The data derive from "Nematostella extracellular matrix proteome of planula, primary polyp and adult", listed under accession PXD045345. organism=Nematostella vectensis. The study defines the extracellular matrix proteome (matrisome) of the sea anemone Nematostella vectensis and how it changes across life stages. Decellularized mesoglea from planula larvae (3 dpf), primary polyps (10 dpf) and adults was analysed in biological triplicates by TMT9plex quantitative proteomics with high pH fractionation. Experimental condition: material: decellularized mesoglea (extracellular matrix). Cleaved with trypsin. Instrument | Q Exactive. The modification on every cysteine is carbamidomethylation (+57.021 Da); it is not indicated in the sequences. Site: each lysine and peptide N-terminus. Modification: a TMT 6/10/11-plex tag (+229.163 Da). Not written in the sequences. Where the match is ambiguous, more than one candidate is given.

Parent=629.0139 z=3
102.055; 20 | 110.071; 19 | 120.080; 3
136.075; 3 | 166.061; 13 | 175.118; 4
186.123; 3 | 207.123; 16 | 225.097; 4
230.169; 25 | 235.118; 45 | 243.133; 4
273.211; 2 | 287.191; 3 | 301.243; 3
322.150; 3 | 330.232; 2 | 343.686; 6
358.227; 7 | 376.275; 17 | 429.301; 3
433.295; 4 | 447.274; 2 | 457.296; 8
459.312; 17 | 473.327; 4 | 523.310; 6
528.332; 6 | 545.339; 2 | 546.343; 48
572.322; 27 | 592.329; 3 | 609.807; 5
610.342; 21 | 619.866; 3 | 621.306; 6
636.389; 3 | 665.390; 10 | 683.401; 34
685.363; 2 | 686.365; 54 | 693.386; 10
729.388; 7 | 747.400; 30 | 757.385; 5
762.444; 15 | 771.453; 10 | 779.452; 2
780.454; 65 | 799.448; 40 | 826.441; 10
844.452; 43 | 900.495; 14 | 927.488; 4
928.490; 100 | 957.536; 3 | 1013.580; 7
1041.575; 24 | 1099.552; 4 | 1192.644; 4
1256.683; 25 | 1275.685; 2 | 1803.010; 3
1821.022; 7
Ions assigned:
376.275  y1
523.310  y2
610.342  y3
747.400  y4
844.452  y5
957.536  y6
1256.683  y9
287.191  b1
358.227  b2
457.296  b3
572.322  b4
686.365  b6
799.448  b7
928.490  b8
1041.575  b9
1275.685  b11
459.312  y2-CH4SO
546.343  y3-CH4SO
592.329  y3-H2O
683.401  y4-CH4SO
729.388  y4-H2O
780.454  y5-CH4SO
826.441  y5-H2O
330.232  a2
429.301  a3
771.453  a7
900.495  a8
1013.580  a9
207.123  PH-CO internal
225.097  HS internal
235.118  PH internal
243.133  LE internal
322.150  PHS internal
102.055  immonium E
110.071  immonium H
230.169  cleaved tag
Plausible peptides:
#1 GAVDGGLEIPHSM[+15.9949]K 99%
Mods: oxidation on M13; Elemental formula: C76[13C]8H139N19[15N]2O25S; Monoisotopic mass: 1884.0181 Da; Mass error: +0.9 ppm